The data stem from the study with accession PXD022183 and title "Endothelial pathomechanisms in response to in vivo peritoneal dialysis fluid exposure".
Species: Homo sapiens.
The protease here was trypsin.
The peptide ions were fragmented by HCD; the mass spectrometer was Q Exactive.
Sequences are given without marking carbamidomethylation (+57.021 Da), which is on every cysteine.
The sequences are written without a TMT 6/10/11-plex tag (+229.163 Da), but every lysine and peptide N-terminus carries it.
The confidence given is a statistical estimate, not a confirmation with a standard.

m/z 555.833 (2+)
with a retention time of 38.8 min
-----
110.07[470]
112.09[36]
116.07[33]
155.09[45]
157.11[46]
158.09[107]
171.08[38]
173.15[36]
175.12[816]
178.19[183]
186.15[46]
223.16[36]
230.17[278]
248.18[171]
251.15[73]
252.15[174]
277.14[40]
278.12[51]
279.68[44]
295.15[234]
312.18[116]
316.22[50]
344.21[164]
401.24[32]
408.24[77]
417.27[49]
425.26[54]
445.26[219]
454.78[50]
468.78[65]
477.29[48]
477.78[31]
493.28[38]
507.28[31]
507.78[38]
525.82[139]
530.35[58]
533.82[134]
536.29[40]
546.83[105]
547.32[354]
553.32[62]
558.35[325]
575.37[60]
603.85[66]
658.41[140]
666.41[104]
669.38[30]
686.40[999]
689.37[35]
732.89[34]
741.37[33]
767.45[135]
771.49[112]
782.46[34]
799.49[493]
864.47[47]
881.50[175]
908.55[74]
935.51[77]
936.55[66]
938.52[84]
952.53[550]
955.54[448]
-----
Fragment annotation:
175.12 y1
312.18 y2
425.26 y3
553.32 y4
666.41 y5
767.45 y6
344.21 b1
445.26 b2
558.35 b3
686.40 b4
799.49 b5
936.55 b6
468.78 b6++
157.11 y1-H2O
158.09 y1-NH3
295.15 y2-NH3
408.24 y3-NH3
536.29 y4-NH3
669.38 b4-NH3
782.46 b5-NH3
316.22 a1
417.27 a2
530.35 a3
658.41 a4
771.49 a5
908.55 a6
546.83 precursor-H2O++
547.32 precursor-NH3++
223.16 int(LH-CO)
251.15 int(LH)
110.07 imm H
112.09 imm R-NH3
230.17 tag ion
Rank 1: NTLQLHR (confident, 99%)
PTMs: only the fixed ones; Theoretical neutral mass: 1109.6508 Da; Intensity explained: 67%; Bonds covered: 6 of 6; From protein: Large ribosomal subunit protein eL15 (RPL15, P61313); Location: 196-202; Species: Homo sapiens